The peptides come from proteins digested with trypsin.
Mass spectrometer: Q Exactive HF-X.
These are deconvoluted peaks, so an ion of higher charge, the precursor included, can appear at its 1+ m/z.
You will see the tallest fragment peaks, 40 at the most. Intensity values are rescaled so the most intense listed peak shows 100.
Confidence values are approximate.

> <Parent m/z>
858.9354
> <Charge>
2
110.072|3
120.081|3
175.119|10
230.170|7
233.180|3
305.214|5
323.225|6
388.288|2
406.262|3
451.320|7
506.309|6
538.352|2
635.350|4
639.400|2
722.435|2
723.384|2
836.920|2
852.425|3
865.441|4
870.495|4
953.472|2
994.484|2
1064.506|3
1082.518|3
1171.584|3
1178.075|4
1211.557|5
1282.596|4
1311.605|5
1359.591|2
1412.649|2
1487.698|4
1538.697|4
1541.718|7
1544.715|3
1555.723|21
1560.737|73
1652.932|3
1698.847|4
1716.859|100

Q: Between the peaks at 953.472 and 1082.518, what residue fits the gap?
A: Gap 129.046: glutamate (E), residue mass 129.043.

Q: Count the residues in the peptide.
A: Residue count: 12.

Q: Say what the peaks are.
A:
175.119,y_1+ +R
506.309,y_4+ +AFL
635.350,y_5+ +E
865.441,y_7+ +TE
994.484,y_8+ +E
1311.605,y_11+ +STE
406.262,b_1+ +(+304.21)-T
723.384,b_4+ +STE
852.425,b_5+ +E
953.472,b_6+ +T
1082.518,b_7+ +E
1211.557,b_8+ +E
1282.596,b_9+ +A
1064.506,b_7-H2O+
1716.859,precursor+
120.081,immonium F
305.214,cleaved tag

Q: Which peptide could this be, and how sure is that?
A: (+304.21)-TSTEETEEAFLR
Estimated probability: 0.99

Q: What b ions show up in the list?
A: b1, b4, b5, b6, b7, b8 and b9.

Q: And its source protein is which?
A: Direct IAP-binding protein with low pI (DIABLO, A0A9F2MX15), residues 228 to 239.

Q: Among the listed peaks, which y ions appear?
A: y1, y4, y5, y7, y8 and y11.

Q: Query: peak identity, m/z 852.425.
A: It is b_5+ at m/z 852.425: the first 5 residues (TSTEE), charge 1+.